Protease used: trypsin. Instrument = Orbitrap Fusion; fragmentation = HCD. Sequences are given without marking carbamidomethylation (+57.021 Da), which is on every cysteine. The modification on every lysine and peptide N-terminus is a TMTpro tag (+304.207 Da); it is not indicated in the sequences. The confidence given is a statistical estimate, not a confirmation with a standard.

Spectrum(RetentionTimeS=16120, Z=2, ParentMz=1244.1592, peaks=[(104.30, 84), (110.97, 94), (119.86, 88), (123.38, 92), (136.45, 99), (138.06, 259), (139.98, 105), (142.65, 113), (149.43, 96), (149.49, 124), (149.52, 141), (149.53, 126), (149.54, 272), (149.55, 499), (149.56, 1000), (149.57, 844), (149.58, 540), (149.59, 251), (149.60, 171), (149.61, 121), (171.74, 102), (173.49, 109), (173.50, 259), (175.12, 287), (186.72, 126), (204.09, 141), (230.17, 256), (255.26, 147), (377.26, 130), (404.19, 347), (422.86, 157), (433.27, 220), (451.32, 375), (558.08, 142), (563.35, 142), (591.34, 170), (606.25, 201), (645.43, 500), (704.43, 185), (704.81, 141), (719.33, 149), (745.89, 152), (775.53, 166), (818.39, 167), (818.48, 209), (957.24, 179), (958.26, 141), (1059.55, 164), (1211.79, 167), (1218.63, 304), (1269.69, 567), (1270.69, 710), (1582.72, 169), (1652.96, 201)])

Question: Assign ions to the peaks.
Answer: 175.12 (y1), 404.19 (y3), 606.25 (y5), 719.33 (y6), 818.39 (y7), 1059.55 (y10), 1269.69 (y12), 433.27 (b2), 591.34 (b4), 704.43 (b5), 818.48 (b7), 1218.63 (b11), 563.35 (a4), 1270.69 (y12 iso1)

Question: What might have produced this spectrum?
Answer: GAGTLGGPSTDPLAGLVLSDNDR - 99%

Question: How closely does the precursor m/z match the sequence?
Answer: Theoretical m/z 1244.1541; mass error +4.1 ppm.

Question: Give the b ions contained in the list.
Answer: b2, b4, b5, b7 and b11.

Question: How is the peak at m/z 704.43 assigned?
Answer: The identity of the m/z 704.43 peak is b5: the first 5 residues (GAGTL), charge 1+.